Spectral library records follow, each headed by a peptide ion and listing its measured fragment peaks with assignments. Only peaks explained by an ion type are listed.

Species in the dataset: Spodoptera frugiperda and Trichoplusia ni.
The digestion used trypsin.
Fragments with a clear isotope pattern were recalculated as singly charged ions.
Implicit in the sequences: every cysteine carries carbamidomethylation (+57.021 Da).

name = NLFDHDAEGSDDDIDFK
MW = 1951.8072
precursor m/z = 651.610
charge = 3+
Peak m/z	rel. int.	annotation
120.0809	151	imm(F)
129.1027	128	y1-H2O
147.1129	172	y1
200.1396	999	a2
228.1346	166	b2
253.0933	159	int. DH
294.1816	689	y2
400.1623	103	int. FDH
409.2089	342	y3
515.1891	175	int. FDHD
522.2923	189	y4
637.3208	213	y5
742.3154	82	b6
752.3472	326	y6
813.3586	100	b7
867.3725	450	y7
942.4014	97	b8
954.4094	240	y8
1011.4291	540	y9
1140.4762	98	y10
1211.5123	164	y11
1326.5416	96	y12
1463.5930	252	y13
1707.6803	165	y15-H2O
1725.6926	371	y15
END
Probability correct: 99%

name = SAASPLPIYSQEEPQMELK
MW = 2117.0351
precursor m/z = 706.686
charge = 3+
Peak m/z	rel. int.	annotation
129.1024	313	y1-H2O
130.0865	99	y1-NH3
131.0814	184	a2
136.0757	355	imm(Y)
147.1129	89	y1
159.0764	347	b2
183.1494	335	int. PL-CO
211.1442	201	int. PL
216.0962	121	int. SQ
230.1142	170	b3
414.1967	128	b5
486.2023	175	int. EPQM
527.2844	179	b6
745.3941	999	y6
1003.4733	170	y8
1218.5547	180	y10
1381.6205	173	y11
END
Probability correct: 99%